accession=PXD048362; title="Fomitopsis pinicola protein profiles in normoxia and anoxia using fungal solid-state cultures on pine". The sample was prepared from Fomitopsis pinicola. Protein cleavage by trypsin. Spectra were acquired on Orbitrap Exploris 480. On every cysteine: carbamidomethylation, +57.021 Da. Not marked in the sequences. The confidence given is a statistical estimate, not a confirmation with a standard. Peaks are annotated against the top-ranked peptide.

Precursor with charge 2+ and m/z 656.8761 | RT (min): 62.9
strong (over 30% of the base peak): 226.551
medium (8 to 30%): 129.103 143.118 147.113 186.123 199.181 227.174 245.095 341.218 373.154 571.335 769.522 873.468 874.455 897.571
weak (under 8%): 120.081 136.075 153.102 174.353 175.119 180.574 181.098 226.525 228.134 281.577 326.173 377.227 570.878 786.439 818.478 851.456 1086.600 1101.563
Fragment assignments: y1 +K 147.113; y8 786.439; y9 +S 873.468; b2 +IL 227.174; b3 +N 341.218; y1-H2O 129.103; a2 199.181
Possible peptides: {"ILNVSGPLDAVSK": "very likely"}
Chemical formula: C58H101N15O19
Share of listed intensity explained: 20%
Cleavages seen: 5 of 12
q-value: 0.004
Residues whose order the peaks leave open: G6-S12